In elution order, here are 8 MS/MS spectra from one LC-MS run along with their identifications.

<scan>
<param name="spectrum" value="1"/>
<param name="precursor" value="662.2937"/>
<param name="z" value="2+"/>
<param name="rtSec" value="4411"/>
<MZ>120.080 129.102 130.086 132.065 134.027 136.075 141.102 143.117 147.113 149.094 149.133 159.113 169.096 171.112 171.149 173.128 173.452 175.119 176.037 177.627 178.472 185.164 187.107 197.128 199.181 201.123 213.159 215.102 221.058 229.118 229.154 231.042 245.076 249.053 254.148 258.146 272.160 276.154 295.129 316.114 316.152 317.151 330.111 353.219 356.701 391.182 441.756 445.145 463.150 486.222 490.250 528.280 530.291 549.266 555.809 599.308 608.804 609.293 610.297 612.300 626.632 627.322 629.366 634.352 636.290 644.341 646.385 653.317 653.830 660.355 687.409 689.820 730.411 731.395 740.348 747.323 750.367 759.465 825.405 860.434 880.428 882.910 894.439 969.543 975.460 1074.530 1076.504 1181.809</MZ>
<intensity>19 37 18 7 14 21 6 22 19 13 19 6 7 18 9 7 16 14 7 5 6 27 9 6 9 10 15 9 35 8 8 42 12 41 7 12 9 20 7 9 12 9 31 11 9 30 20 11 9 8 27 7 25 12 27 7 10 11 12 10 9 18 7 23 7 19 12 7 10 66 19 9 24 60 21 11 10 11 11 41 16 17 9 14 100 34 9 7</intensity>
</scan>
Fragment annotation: [(147.113, "y1+ +K"), (276.154, "y2+ +E"), (391.182, "y3+ +D"), (490.250, "y4+ +V"), (660.355, "y6+ +GL"), (731.395, "y7+ +A"), (860.434, "y8+ +E"), (975.460, "y9+ +D"), (1074.530, "y10+ +V"), (249.053, "b2+ +C[+58.0055]S"), (463.150, "b4+ +VD"), (129.102, "y1-H2O+"), (130.086, "y1-NH3+"), (258.146, "y2-H2O+"), (231.042, "b2-H2O+"), (330.111, "b3-H2O+"), (134.027, "a1+"), (221.058, "a2+"), (143.117, "int. GL-CO"), (159.113, "int. SV-CO"), (169.096, "int. SV-H2O"), (171.112, "int. GL"), (185.164, "int. LV-CO"), (187.107, "int. SV"), (213.159, "int. LV"), (215.102, "int. VD"), (245.076, "int. DE"), (316.114, "int. DEA")]
Top candidate: C[+58.0055]SVDEAGLVDEK at M+1 0.90
From protein: Glucose PTS transporter subunit IIA (WMQ36_09650, A0ABV1D808)
Position in protein: 492-503
Protein's organism: Enterocloster hominis

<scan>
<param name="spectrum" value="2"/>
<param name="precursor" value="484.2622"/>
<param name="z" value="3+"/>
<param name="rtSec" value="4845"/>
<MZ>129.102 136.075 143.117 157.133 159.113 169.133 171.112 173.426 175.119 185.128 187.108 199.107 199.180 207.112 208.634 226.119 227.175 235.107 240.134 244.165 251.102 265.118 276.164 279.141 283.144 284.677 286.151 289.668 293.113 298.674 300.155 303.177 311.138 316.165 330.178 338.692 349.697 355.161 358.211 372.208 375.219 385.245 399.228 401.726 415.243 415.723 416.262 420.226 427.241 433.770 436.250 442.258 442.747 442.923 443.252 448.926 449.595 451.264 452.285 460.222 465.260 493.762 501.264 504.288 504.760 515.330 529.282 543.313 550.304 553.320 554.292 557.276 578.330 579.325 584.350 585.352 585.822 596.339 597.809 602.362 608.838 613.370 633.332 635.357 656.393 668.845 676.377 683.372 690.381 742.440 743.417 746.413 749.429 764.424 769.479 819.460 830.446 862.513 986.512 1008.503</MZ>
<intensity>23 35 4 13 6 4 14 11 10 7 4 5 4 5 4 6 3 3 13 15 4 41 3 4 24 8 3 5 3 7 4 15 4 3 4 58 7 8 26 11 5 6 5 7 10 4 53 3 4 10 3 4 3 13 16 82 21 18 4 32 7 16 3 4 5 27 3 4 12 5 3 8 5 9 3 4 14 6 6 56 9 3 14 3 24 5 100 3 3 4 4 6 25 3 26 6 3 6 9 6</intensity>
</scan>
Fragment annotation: [(175.119, "y1+ +R"), (504.288, "y5+"), (633.332, "y6+ +E"), (746.413, "y7+ +L"), (1008.503, "y9+ +DF"), (504.760, "y9++"), (554.292, "y10++ +V"), (597.809, "y11++ +S"), (668.845, "y13++ +AA"), (185.128, "b2+ +IA"), (157.133, "a2+")]
Top candidate: IAASVDFLESGKGR at M+1 0.90
Molecular formula: C63H104N18O21
From protein: Carbamate kinase (ABID13_004129, A0A3E2VQJ2)
Position in protein: 273-286
Protein's organism: Enterocloster citroniae

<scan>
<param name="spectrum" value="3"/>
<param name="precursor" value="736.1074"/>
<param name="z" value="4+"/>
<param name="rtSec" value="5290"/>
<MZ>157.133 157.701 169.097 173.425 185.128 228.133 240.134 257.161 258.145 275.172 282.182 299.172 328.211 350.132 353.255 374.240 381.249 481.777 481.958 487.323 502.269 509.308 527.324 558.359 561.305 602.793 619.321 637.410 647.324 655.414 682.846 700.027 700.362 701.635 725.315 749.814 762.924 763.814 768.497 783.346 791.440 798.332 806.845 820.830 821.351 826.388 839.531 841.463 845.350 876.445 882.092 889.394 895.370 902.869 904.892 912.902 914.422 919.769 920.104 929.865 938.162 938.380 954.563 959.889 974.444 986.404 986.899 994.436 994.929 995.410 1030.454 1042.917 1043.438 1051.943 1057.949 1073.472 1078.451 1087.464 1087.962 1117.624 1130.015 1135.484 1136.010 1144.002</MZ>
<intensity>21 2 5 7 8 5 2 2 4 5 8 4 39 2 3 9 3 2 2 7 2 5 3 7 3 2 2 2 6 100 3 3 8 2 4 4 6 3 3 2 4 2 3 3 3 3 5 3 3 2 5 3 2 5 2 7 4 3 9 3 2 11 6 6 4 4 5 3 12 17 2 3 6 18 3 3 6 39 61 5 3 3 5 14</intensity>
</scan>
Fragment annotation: [(275.172, "y2+ +QK"), (374.240, "y3+ +V"), (487.323, "y4+ +I"), (558.359, "y5+ +A"), (655.414, "y6+ +P"), (328.211, "y6++"), (768.497, "y7+ +L"), (839.531, "y8+ +A"), (954.563, "y9+ +D"), (1117.624, "y10+ +Y"), (912.902, "b15++"), (994.436, "b16++ +Y"), (1051.943, "b17++ +D"), (1087.464, "b18++ +A"), (1144.002, "b19++ +L"), (257.161, "y2-H2O+"), (258.145, "y2-NH3+"), (1043.438, "b17-NH3++"), (1078.451, "b18-H2O++"), (1135.484, "b19-NH3++"), (157.133, "int. AL-CO"), (169.097, "int. PA"), (185.128, "int. AL"), (228.133, "int. VQ"), (282.182, "int. ALP"), (350.132, "int. YDA"), (381.249, "int. PAIV"), (509.308, "int. PAIVQ"), (1087.962, "b18++ isotope")]
Top candidate: NPDIFFQAREAC[+58.0055]NPYYDALPAIVQK 0.90
From protein: Pyruvate flavodoxin/ferredoxin oxidoreductase, thiamine diP-binding domain protein (CLOSTASPAR_03271, C0D1Y2)
Position in protein: 221-245
Protein's organism: [Clostridium] asparagiforme

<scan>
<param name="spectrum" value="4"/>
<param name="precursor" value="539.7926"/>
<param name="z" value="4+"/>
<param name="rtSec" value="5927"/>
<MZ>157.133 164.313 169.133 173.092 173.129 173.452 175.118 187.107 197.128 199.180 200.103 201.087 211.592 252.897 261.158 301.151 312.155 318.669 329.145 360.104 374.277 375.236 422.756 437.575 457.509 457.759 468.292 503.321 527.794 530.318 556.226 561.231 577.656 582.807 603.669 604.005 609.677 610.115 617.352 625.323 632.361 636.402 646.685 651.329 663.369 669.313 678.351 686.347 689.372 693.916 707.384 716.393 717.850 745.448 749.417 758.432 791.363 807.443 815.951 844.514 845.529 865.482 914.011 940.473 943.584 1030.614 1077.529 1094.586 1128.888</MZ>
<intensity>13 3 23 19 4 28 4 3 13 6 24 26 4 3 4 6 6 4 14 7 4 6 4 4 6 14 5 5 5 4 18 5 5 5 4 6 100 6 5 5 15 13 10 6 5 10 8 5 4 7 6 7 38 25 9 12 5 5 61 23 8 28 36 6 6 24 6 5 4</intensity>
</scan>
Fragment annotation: [(374.277, "y3+ +VKK"), (503.321, "y4+ +E"), (632.361, "y5+ +E"), (745.448, "y6+ +L"), (844.514, "y7+ +V"), (422.756, "y7++"), (943.584, "y8+ +V"), (1030.614, "y9+ +S"), (636.402, "y11++ +LK"), (693.916, "y12++ +D"), (758.432, "y13++ +E"), (815.951, "y14++ +D"), (865.482, "y15++ +V"), (914.011, "y16++ +P"), (609.677, "y16+++"), (200.103, "b3+ +GAA"), (329.145, "b4+ +E"), (807.443, "y14-NH3++"), (301.151, "a4+"), (169.133, "int. PV-CO"), (173.092, "int. AE-CO"), (187.107, "int. SV"), (197.128, "int. PV"), (201.087, "int. AE"), (312.155, "int. PVD"), (360.104, "int. DED"), (556.226, "int. PVDED"), (669.313, "int. PVDEDL")]
Top candidate: GAAEPVDEDLKSVVLEEVKK at M+1 0.99
Molecular formula: C94H159N23O34
From protein: Methionine--tRNA ligase (metG, A0ABV2FWE5)
Position in protein: 382-401
Protein's organism: Enterocloster citroniae

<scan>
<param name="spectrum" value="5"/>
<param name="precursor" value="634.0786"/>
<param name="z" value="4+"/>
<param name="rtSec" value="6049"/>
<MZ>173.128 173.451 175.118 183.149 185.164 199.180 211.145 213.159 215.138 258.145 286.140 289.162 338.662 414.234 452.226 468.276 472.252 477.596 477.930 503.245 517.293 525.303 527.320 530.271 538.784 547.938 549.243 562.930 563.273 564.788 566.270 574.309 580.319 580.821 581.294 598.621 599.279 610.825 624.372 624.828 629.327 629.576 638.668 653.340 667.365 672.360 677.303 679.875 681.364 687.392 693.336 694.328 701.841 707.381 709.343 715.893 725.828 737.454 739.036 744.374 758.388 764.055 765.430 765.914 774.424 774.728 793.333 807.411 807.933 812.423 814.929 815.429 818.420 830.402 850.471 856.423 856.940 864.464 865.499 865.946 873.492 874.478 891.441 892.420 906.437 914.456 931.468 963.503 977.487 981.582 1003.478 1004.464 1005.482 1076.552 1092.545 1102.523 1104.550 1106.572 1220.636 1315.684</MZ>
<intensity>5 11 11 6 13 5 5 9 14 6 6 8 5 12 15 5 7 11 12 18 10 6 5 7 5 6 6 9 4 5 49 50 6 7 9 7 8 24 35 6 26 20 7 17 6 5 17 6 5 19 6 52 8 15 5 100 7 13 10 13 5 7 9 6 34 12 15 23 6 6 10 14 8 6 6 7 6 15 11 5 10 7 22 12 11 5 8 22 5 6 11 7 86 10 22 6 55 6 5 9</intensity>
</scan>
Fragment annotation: [(175.118, "y1+ +R"), (517.293, "y4+ +GWV"), (574.309, "y5+ +G"), (687.392, "y6+ +I"), (774.424, "y7+ +S"), (873.492, "y8+ +V"), (679.875, "y12++"), (818.420, "y14++ +NY"), (931.468, "y16++ +PE"), (764.055, "y19+++ +YKH"), (701.841, "b11++"), (830.402, "b13++ +KE"), (653.340, "b5-H2O+"), (914.456, "b15-H2O++"), (215.138, "a2+"), (629.327, "precursor-H2O++++"), (629.576, "precursor-NH3++++")]
Top candidate: ELYKHPENYLDKEVSIGGWVR at M+1 0.99
Molecular formula: C116H174N30O34
From protein: Asparagine--tRNA ligase (asnS, A0ABV1D672)
Position in protein: 8-28
Protein's organism: Enterocloster hominis

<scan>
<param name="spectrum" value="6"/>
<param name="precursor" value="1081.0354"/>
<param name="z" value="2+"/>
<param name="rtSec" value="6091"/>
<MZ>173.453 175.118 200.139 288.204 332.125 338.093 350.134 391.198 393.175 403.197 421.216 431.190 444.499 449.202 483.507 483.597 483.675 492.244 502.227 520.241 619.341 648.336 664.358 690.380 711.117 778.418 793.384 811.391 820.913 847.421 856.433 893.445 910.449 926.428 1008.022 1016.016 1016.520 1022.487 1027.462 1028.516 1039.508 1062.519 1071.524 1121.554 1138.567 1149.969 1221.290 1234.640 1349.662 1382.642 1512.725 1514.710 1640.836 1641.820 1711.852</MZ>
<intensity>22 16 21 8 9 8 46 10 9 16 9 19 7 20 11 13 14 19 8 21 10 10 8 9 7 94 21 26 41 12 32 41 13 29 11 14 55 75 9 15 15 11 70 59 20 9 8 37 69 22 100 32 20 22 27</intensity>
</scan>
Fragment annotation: [(175.118, "y1+ +R"), (288.204, "y2+ +I"), (778.418, "y7+"), (893.445, "y8+ +D"), (1022.487, "y9+ +E"), (1121.554, "y10+ +V"), (1234.640, "y11+ +L"), (1349.662, "y12+ +D"), (1512.725, "y13+ +Y"), (1640.836, "y14+ +K"), (820.913, "y14++"), (1711.852, "y15+ +A"), (856.433, "y15++"), (1016.016, "y18++ +GYV"), (350.134, "b3+ +EGY"), (449.202, "b4+ +V"), (520.241, "b5+ +A"), (648.336, "b6+ +K"), (811.391, "b7+ +Y"), (926.428, "b8+ +D"), (1039.508, "b9+ +L"), (1138.567, "b10+ +V"), (1382.642, "b12+ +ED"), (847.421, "y15-H2O++"), (332.125, "b3-H2O+"), (431.190, "b4-H2O+"), (502.227, "b5-H2O+"), (793.384, "b7-H2O+"), (492.244, "a5+"), (1071.524, "precursor-H2O++"), (200.139, "int. AK"), (391.198, "int. GYVA"), (1016.520, "y18++ isotope")]
Top candidate: EGYVAKYDLVEDGGFQTIR at M+1 0.99
Molecular formula: C97H146N24O32
From protein: Small ribosomal subunit protein uS8 (rpsH, C0CVH3)
Position in protein: 43-61
Protein's organism: [Clostridium] asparagiforme

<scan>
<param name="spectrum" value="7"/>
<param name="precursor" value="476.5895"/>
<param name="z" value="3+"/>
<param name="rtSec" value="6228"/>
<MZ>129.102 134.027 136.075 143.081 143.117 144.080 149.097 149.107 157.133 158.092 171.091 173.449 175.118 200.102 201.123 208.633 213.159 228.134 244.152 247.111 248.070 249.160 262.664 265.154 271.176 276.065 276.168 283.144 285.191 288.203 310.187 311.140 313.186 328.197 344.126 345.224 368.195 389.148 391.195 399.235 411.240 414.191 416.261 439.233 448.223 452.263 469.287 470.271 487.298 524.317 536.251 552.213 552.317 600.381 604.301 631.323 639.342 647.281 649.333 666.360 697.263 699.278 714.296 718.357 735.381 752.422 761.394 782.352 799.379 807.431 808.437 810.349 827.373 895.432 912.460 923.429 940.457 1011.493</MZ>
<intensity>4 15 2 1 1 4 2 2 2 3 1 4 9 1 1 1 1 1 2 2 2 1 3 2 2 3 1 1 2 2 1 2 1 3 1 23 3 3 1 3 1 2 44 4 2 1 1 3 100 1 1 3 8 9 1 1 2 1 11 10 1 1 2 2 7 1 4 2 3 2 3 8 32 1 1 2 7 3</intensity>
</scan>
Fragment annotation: [(175.118, "y1+ +R"), (288.203, "y2+ +L"), (345.224, "y3+ +G"), (416.261, "y4+ +A"), (208.633, "y4++"), (487.298, "y5+ +A"), (244.152, "y5++"), (600.381, "y6+ +L"), (761.394, "y7+ +C[+58.0055]"), (276.168, "b2+ +KF"), (439.233, "b3+ +Y"), (552.317, "b4+ +I"), (666.360, "b5+ +N"), (827.373, "b6+ +C[+58.0055]"), (414.191, "b6++"), (940.457, "b7+ +L"), (1011.493, "b8+ +A"), (158.092, "y1-NH3+"), (271.176, "y2-NH3+"), (328.197, "y3-NH3+"), (399.235, "y4-NH3+"), (470.271, "y5-NH3+"), (649.333, "b5-NH3+"), (810.349, "b6-NH3+"), (923.429, "b7-NH3+"), (411.240, "a3+"), (799.379, "a6+"), (912.460, "a7+"), (143.081, "int. AA"), (200.102, "int. AAG"), (228.134, "int. IN"), (248.070, "int. NC[+58.0055]-CO"), (276.065, "int. NC[+58.0055]"), (283.144, "int. FY-CO"), (311.140, "int. FY"), (313.186, "int. LAAG"), (389.148, "int. INC[+58.0055]"), (391.195, "int. YIN"), (552.213, "int. YINC[+58.0055]"), (136.075, "Y immonium")]
Top candidate: KFYINC[+58.0055]LAAGLR at M+1 0.90

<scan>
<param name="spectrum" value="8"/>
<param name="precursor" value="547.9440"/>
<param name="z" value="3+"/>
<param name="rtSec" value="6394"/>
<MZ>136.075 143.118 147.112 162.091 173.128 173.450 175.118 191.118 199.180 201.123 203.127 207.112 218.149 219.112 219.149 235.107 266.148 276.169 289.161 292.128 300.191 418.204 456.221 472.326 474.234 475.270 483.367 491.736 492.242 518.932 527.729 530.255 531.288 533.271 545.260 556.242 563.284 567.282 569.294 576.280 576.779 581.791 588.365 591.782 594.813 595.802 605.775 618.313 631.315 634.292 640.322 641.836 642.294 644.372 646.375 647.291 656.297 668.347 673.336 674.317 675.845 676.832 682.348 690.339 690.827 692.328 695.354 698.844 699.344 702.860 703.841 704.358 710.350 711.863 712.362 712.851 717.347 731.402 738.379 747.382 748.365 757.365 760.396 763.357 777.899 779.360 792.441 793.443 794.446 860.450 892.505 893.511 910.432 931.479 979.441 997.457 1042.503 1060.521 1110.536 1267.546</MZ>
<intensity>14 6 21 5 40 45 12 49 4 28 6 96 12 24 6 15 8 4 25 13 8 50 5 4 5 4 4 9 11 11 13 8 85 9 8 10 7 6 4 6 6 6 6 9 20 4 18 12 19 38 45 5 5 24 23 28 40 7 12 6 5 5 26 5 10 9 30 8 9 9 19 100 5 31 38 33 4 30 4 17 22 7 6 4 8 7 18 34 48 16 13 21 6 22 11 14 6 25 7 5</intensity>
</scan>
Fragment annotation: [(175.118, "y1+ +R"), (289.161, "y2+ +N"), (418.204, "y3+ +E"), (531.288, "y4+ +L"), (266.148, "y4++"), (644.372, "y5+ +L"), (731.402, "y6+ +S"), (860.450, "y7+ +E"), (931.479, "y8+ +A"), (1060.521, "y9+ +E"), (594.813, "y10++ +K"), (668.347, "y11++ +F"), (711.863, "y12++ +S"), (747.382, "y13++ +A"), (219.112, "b2+ +FA"), (710.350, "b6+"), (910.432, "b8+ +AE"), (997.457, "b9+ +S"), (1110.536, "b10+ +L"), (676.832, "b12++ +LE"), (702.860, "y12-H2O++"), (738.379, "y13-H2O++"), (979.441, "b9-H2O+"), (191.118, "a2+"), (492.242, "int. SFKE"), (712.362, "y12++ isotope")]
Top candidate: FASFKEAESLLENR at M+1 0.90
Molecular formula: C73H113N19O24
From protein: HMGL-like protein (CLOSTASPAR_01051, C0CVP8)
Position in protein: 59-72
Protein's organism: [Clostridium] asparagiforme

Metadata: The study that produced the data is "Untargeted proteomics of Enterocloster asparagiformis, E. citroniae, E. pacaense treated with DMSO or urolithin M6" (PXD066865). Sample conditions: material: cell lysate; treatment: vehicle (DMSO); time: 4 h. Cleaved with trypsin. Analysis was carried out on Orbitrap Fusion.